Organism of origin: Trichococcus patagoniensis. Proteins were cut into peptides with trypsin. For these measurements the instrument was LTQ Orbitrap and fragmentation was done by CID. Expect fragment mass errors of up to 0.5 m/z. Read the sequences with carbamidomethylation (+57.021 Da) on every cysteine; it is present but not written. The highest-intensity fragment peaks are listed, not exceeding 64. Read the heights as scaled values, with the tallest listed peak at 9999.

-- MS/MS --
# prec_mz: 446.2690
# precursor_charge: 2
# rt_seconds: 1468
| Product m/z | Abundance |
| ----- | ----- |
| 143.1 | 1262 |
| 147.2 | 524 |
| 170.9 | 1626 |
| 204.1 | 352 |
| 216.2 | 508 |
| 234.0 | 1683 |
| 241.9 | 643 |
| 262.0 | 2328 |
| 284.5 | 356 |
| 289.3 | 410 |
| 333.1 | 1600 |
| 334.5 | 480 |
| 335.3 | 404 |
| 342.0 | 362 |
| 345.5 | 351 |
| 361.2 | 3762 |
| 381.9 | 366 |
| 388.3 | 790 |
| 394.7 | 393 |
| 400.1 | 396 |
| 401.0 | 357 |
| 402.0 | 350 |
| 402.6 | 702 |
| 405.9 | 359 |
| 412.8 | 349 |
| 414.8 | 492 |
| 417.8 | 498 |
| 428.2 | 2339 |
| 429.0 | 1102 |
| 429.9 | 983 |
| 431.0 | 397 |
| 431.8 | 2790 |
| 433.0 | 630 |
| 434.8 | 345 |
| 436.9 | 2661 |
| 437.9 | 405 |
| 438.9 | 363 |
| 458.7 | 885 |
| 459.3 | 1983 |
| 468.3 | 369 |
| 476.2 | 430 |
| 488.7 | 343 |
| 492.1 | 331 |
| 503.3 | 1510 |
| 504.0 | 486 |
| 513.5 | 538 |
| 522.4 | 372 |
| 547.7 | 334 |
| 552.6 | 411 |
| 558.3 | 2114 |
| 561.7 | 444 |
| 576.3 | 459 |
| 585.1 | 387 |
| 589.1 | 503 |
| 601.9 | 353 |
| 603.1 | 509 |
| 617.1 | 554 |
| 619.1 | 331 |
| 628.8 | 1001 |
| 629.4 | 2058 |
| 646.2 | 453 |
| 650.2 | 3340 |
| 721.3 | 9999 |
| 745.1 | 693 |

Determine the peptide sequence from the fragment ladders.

Precursor neutral mass is 890.523 Da (m/z 446.2690, charge state 2+).

y ladder as read from the C-terminus, with water plus a proton (19.018) as the base:
y? 388.3: +369.3 = a gap, left open
y? 503.3: +115.0 = D
y? 650.2: +146.9 = F
y? 721.3: +71.1 = A
Step from the final y ion to the whole peptide (MH+): 170.2 = perhaps A + V, or G + L/I (order unknown)

b-ion ladder, read starting at the N-terminus, from a single proton (1.007):
b2 170.9: +169.9 = perhaps A + V, or G + L/I (order unknown)
b3 241.9: +71.0 = A
b5 504.0: +262.1 = perhaps D + F, or D + M(+15.99), or M + M, or V + Y (order unknown)
b6 617.1: +113.1 = L/I
What is left from the last b ion to MH+ less water: 256.4 = a mass that would fit K/Q + K/Q

These singly charged ions give only part of the sequence: {169.9}AFDL{256.4}. Each L may be isoleucine.

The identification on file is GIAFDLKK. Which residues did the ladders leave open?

169.9 = GI (calculated 170.106)
256.4 = KK (calculated 256.190)
Peptide mass: 890.523 Da (calculated).

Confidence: 99%
Marked peaks:
m/z 388.3: y3
m/z 503.3: y4
m/z 650.2: y5
m/z 721.3: y6
m/z 361.2: y6^2
m/z 170.9: b2
m/z 241.9: b3
m/z 504.0: b5
m/z 617.1: b6
m/z 143.1: a2
m/z 436.9: p-18^2